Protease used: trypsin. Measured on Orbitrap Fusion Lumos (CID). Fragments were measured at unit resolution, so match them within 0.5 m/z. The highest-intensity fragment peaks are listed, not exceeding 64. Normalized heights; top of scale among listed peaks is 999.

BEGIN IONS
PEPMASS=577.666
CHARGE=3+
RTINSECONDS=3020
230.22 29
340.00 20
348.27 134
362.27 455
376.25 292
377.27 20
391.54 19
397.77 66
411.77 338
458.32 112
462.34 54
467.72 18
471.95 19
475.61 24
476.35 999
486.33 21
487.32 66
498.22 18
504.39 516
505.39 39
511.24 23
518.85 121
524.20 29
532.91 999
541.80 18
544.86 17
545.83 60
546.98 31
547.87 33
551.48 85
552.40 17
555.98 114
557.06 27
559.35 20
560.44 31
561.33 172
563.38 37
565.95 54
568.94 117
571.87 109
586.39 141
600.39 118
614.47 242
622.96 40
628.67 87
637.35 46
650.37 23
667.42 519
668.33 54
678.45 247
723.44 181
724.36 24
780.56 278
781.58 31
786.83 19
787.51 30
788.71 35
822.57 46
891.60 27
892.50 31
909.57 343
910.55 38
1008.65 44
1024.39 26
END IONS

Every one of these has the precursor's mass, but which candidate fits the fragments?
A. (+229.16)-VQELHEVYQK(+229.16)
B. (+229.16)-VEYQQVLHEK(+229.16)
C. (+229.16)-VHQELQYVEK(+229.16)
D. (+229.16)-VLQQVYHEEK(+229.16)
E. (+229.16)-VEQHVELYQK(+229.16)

E
Count of matched b and y ions: 8 for A, 6 for B, 8 for C, 4 for D and 17 for E.

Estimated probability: 99%
Peak assignments:
ion	m/z
b(6)++	476.35
b(7)++	532.91
y(3)+	667.42
y(2)+	504.39
b(4)++	362.27
y(5)+	909.57
b(5)++	411.77
y(1)+	376.25
y(4)+	780.56
b(9)++	678.45
b(8)++	614.47
b(4)+	723.44
b(3)+	586.39
b(2)+	458.32
precursor-H2O+++	571.87
y(2)-NH3+	487.32
y(3)+ M+1	668.33
b(5)+	822.57
y(8)++	637.35
y(6)+	1008.65
y(2)+ M+1	505.39
y(5)+ M+1	910.55
y(4)+ M+1	781.58
y(5)-NH3+	892.50
b(4)+ M+1	724.36
y(3)-NH3+	650.37
y(2)-H2O+	486.33
y(1)+ M+1	377.27